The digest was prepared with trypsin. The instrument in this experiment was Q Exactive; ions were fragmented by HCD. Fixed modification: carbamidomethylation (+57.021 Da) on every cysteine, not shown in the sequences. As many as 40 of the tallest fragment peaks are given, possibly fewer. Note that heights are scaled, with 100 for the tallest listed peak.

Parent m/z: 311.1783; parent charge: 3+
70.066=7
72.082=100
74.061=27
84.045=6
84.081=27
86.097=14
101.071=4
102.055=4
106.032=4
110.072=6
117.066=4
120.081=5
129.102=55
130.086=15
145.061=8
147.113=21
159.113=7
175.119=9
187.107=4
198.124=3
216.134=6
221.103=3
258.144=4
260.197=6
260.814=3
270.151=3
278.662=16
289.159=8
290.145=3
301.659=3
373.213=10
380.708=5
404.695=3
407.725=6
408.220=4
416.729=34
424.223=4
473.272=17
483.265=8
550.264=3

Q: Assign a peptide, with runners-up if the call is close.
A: VSGSKPTQK (confidence 99%)

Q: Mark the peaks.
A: y1 147.11, y1^2+ 74.06, y4 473.27, y7^2+ 373.21, y8^2+ 416.73, b2 187.11, y1-H2O 129.10, y1-NH3 130.09, y2-NH3 258.14, y8-H2O^2+ 407.73, y8-NH3^2+ 408.22, a2 159.11, a3 216.13, int SG-CO 117.07, int SG 145.06, Imm-P 70.07, Imm-V 72.08, Imm-Q-NH3 84.05, Imm-K-NH3 84.08, Imm-Q 101.07